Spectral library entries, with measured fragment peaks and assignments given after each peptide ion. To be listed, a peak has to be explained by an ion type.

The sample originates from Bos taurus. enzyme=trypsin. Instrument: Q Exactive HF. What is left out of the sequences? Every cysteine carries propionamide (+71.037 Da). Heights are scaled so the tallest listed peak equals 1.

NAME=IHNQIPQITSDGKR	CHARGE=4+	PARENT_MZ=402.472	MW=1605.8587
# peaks
158.093|0.12 y1-NH3
175.119|1.00 y1
180.621|0.20 y3^2+
223.154|0.06 a2
247.128|0.06 b4^2+
251.150|0.33 b2
272.647|0.11 y5-H2O^2+
302.161|0.11 y8^3+
332.173|0.07 y6^2+
334.517|0.19 y9^3+
339.203|0.10 int QIP
360.235|0.30 y3
365.192|0.22 b3
443.741|0.10 y8-H2O^2+
444.235|0.18 y8-NH3^2+
465.257|0.06 a4
475.256|0.07 y4
493.252|0.66 b4
501.275|0.27 y9^2+
562.298|0.21 y5
606.336|0.07 b5
663.340|0.27 y6
776.421|0.33 y7
887.456|0.11 y8-NH3
904.487|0.09 y8
//
Reliability: 99%

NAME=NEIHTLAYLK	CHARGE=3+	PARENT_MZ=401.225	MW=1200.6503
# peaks
84.045|0.07 immonium E-H2O
84.081|0.21 immonium K-NH3
86.097|1.00 immonium L/I
87.056|0.20 a1
102.055|0.08 immonium E
110.072|0.24 immonium H
129.102|0.28 y1-H2O
130.086|0.19 y1-NH3
136.076|0.29 immonium Y
147.113|0.38 y1
187.144|0.07 int TL-CO
207.112|0.04 int AY-CO
212.134|0.04 y3^2+
215.138|0.06 int TL
216.098|0.08 a2
223.155|0.03 int IH-CO
226.082|0.04 b2-H2O
235.108|0.08 int AY
239.114|0.06 int HT
242.187|0.03 y2-H2O
244.092|0.04 b2
247.652|0.04 y4^2+
249.161|0.07 int YL-CO
251.150|0.13 int IH
260.197|0.24 y2
277.152|0.03 int YL
348.192|0.03 int LAY
414.242|0.16 y7-H2O^2+
423.255|0.41 y3
470.786|0.09 y8-H2O^2+
479.788|0.06 y8^2+
494.297|0.35 y4
535.805|0.02 y9-NH3^2+
607.380|0.05 y5
708.433|0.09 y6
845.491|0.03 y7
//
Reliability: 99%